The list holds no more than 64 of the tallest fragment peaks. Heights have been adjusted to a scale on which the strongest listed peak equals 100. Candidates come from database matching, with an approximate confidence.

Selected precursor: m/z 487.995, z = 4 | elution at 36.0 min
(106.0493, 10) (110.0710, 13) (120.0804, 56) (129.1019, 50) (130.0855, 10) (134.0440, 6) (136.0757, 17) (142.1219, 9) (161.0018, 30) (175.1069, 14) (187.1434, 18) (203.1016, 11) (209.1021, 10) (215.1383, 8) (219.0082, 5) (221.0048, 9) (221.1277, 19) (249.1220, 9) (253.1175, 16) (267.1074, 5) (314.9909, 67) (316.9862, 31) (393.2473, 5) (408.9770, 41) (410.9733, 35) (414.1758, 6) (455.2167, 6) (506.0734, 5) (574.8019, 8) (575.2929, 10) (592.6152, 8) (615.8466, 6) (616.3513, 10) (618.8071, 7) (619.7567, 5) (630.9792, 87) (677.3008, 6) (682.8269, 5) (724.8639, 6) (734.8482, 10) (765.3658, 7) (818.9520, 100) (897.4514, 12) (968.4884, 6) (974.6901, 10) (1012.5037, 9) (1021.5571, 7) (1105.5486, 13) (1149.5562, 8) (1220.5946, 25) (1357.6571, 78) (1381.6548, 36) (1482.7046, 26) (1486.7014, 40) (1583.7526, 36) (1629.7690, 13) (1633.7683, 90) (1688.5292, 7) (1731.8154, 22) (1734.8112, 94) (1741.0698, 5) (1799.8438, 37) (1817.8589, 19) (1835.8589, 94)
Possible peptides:
- ITTFEHAHNMRVMKFS (confidence 0.99)
Mods: none
Elemental formula: C86H133N25O23S2
Bond coverage: 10 of 15
Protein match: Elongation factor 2 (EEF2, Q3SYU2)
Protein positions: 485-500
Protein's organism: Bos taurus
Precursor neutral mass: 1947.951 Da
Order not fixed by the main ion series: N9-K14
Interpreted peaks:
mz,ion
106.0493,y1
253.1175,y2
1012.5037,y8
1149.5562,y9
1220.5946,y10
1357.6571,y11
1486.7014,y12
1633.7683,y13
1734.8112,y14
1835.8589,y15
215.1383,b2
734.8482,y12-18^2
1817.8589,y15-18
187.1434,a2
175.1069,internal TT-28
203.1016,internal TT
209.1021,internal HA
221.1277,internal TF-28
249.1220,internal TF
267.1074,internal EH
414.1758,internal FEH
110.0710,imm(H)
120.0804,imm(F)

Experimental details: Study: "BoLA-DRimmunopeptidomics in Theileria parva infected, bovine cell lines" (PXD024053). organism=Bos taurus. Protease treatment was omitted before the peptides were measured.